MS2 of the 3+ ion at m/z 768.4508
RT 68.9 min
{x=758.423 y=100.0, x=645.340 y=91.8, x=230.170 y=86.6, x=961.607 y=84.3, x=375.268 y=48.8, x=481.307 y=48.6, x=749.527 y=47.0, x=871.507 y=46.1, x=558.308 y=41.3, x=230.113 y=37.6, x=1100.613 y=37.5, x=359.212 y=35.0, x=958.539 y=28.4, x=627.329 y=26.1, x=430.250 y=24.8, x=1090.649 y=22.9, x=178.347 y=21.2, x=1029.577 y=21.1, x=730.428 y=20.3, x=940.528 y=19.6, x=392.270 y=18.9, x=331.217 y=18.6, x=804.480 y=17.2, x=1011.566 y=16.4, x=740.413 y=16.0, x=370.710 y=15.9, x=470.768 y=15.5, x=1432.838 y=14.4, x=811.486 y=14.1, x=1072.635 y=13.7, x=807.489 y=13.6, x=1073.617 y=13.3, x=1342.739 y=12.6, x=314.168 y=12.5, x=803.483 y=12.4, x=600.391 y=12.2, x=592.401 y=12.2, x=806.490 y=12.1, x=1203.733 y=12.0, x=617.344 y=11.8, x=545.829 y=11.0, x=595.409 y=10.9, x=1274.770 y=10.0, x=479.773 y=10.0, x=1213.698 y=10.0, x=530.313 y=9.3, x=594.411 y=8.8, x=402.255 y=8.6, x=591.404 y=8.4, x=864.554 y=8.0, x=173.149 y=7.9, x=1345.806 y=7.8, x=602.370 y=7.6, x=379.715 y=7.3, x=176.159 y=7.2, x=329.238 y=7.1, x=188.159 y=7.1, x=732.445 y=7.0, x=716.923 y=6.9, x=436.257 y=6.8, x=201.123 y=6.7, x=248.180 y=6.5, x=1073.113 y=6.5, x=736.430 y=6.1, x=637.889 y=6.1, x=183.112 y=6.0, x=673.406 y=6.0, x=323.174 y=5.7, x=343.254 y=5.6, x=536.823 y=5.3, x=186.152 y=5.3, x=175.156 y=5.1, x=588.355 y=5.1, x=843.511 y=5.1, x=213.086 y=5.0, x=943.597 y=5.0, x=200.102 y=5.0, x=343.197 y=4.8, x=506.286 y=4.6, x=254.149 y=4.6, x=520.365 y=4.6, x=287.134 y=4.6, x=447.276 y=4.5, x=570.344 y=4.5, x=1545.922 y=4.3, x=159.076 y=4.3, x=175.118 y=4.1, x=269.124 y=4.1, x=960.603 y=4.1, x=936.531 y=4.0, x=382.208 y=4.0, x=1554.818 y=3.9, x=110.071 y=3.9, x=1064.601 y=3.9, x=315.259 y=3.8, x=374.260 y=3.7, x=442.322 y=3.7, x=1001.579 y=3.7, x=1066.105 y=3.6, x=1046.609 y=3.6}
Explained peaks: 758.423 (b5), 645.340 (b4), 230.170 (whole tag), 961.607 (y4), 481.307 (y4^2), 871.507 (b6), 558.308 (b3), 230.113 (internal SAA), 1100.613 (b9), 359.212 (b1), 958.539 (b7), 627.329 (b4-18), 430.250 (b2), 1090.649 (y5), 1029.577 (b8), 730.428 (a5), 940.528 (b7-18), 331.217 (a1), 1011.566 (b8-18), 740.413 (b5-18), 1432.838 (y9), 1072.635 (y5-18), 1073.617 (y5-17), 1342.739 (b11), 314.168 (internal AIE), 1203.733 (y6), 617.344 (a4), 545.829 (y5^2), 1274.770 (y7), 1213.698 (b10), 530.313 (a3), 402.255 (a2), 1345.806 (y8), 602.370 (y6^2), 716.923 (y9^2), 201.123 (internal SL), 637.889 (y7^2), 183.112 (internal SL-18), 673.406 (y8^2), 536.823 (y5-18^2), 843.511 (a6), 943.597 (y4-18), 200.102 (internal AQ), 343.197 (internal ISAA), 287.134 (internal AQS), 1545.922 (y10), 159.076 (internal SA), 269.124 (internal AQS-18), 1001.579 (a8)
Potential peptides:
* [+229.1629]-EAQSLISAAIEP[+15.9949]DK[+229.1629]K[+229.1629] (confidence 0.55)
Neutral mass: 2302.331 Da

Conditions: The study covers Homo sapiens and Mus musculus. Sample conditions: material: patient-derived xenograft tumor; clinical group: ER-positive breast cancer; fraction: 04. Digested with trypsin. Instrument: LTQ Orbitrap, HCD.